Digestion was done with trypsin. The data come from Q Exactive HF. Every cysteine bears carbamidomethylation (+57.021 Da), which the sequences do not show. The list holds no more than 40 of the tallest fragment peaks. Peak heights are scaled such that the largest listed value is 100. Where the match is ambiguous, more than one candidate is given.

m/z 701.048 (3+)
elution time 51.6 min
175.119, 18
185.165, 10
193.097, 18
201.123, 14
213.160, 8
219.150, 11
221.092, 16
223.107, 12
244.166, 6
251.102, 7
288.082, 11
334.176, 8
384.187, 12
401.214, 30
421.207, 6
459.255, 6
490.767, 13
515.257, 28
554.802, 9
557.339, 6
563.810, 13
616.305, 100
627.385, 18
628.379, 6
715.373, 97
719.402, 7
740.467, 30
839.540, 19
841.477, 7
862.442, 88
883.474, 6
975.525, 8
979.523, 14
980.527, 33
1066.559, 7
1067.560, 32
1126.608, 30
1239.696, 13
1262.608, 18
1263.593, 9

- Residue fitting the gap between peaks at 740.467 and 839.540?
  They sit 99.073 apart, and that matches valine (V) (residue mass 99.068).

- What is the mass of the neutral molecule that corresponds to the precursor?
  Evaluating 3 × (m/z − 1.00728) gives 2100.122 Da.

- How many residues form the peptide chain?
  The peptide is 19 residues long.

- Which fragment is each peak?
  - y1 +R, 175.12
- y3 +PE, 401.21
- y4 +N, 515.26
- y5 +T, 616.31
- y6 +V, 715.37
- y7 +F, 862.44
- y8 +L, 975.53
- y11 +GDD, 1262.61
- b6, 627.39
- b7 +L, 740.47
- b8 +V, 839.54
- b11 +GDD, 1126.61
- b11²⁺, 563.81
- b12 +L, 1239.70
- y3-NH3, 384.19
- b11-H2O²⁺, 554.80
- a3, 244.17
- internal-LV-CO, 185.17
- internal-VT, 201.12
- internal-LV, 213.16
- internal-GDD, 288.08

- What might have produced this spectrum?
  LGTKVQLVGDDLFVTNPER, 99%
Likely co-fragmented peptide: GYISPYFITNPK/2 at m/z 700.37, with b2 221.09, b3 334.18, b4 421.21, y4 459.26, y8 979.52, y9 1066.56